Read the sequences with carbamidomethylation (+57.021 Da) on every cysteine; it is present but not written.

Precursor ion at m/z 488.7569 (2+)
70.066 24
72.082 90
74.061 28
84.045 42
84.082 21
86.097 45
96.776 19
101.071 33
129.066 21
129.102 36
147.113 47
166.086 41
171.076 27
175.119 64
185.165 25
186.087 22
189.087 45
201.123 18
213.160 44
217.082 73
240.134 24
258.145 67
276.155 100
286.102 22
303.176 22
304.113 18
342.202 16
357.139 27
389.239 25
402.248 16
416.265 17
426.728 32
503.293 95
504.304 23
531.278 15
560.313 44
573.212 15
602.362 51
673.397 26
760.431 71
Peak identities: 175.119 -> y1 +R | 402.248 -> y4 +AGV | 503.293 -> y5 +T | 602.362 -> y6 +V | 673.397 -> y7 +A | 760.431 -> y8 +S | 217.082 -> b2 +TD | 304.113 -> b3 +S | 286.102 -> b3-H2O | 357.139 -> b4-H2O | 74.061 -> a1 | 189.087 -> a2 | 101.071 -> int(AG-CO) | 129.066 -> int(AG) | 201.123 -> int(VT) | 240.134 -> int(SAV-H2O) | 258.145 -> int(SAV) | 72.082 -> immonium V
What it could be: {"TDSAVTAGVR": "99%"}
PTMs: none
Molecular formula: C39H69N13O16
Theoretical neutral mass: 975.4985 Da
Backbone bonds with an ion: 6 of 9
Neutral mass: 975.499 Da

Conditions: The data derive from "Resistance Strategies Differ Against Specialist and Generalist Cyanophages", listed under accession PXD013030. The sample: organism: Synechococcus; treatment: cyanophage infection. The protease used was trypsin. Peptides were fragmented with HCD and the spectra were recorded on Q Exactive.